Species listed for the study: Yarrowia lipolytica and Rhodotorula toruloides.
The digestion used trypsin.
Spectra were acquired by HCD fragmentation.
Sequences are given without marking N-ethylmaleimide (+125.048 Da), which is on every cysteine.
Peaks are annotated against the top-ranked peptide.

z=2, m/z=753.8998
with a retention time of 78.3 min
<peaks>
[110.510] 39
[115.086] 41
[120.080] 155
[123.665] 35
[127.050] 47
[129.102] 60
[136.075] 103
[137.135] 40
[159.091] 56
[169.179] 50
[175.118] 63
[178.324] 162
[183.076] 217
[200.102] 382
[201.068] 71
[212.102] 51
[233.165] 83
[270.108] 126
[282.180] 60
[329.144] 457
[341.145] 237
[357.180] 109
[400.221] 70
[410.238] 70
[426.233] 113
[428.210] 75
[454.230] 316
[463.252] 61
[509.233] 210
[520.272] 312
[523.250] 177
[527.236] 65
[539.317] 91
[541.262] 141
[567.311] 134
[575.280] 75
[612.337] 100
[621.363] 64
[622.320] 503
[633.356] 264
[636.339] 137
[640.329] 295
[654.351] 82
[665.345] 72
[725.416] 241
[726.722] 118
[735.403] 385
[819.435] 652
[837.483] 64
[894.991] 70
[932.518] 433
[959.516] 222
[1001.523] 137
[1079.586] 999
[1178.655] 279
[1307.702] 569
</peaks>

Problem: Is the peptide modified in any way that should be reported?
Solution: No, there is none to report.

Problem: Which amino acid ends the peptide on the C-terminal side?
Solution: Lysine, i.e. K.

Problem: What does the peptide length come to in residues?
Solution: Its length is 14 residues.

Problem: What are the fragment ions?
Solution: 120.080 F immonium, 129.102 y1-18, 159.091 W immonium, 183.076 b2-17, 200.102 b2, 329.144 b3, 400.221 a4, 428.210 b4, 463.252 y5, 520.272 y6, 575.280 b5, 633.356 y7, 654.351 y12(2+), 819.435 y8, 932.518 y9, 1079.586 y10, 1178.655 y11, 1307.702 y12

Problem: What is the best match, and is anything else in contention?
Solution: AQEVFLWLGSGATK (99%)

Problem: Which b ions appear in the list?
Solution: b2, b3, b4 and b5.